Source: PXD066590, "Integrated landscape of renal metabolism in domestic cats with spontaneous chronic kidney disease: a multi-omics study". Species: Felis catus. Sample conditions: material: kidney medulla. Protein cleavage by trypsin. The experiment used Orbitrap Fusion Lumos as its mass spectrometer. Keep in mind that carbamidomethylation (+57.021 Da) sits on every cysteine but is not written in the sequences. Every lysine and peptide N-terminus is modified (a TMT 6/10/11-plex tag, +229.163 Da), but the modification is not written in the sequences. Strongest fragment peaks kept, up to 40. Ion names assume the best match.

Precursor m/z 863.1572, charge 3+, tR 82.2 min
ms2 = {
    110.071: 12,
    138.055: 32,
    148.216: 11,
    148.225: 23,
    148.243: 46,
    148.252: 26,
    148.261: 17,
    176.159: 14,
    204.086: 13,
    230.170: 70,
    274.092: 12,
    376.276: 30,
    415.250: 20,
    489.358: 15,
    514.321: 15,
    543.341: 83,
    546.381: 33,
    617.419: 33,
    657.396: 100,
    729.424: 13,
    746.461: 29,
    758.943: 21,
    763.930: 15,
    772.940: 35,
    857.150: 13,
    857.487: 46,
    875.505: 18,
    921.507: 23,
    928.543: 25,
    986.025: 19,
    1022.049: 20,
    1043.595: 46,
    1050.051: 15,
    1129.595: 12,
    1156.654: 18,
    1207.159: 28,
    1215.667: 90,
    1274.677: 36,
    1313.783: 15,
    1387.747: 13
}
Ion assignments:
230.170 → whole tag
376.276 → y1
415.250 → b2
489.358 → y2
514.321 → b3
543.341 → b6²⁺
546.381 → y3
617.419 → y4
657.396 → b8²⁺
729.424 → b10²⁺
746.461 → y5
763.930 → b11-H2O²⁺
772.940 → b11²⁺
857.150 → precursor-H2O³⁺
857.487 → precursor-NH3³⁺
875.505 → y6
921.507 → b14²⁺
986.025 → b15²⁺
1043.595 → y8
1050.051 → b17²⁺
1274.677 → y11
1313.783 → b8
Top hit: GQVVKDIDSGSPAEEAGLK - high, 99%
Modified residues: only the fixed ones
Monoisotopic mass: 2586.4473 Da
Precursor error: +0.9 ppm
Share of listed intensity explained: 62%
Bond coverage: 12 of 18
Measured neutral mass: 2586.450 Da
Order not fixed by the main ion series: G1-Q2, V4-D6, I7-D8, S9-G10, P12-A13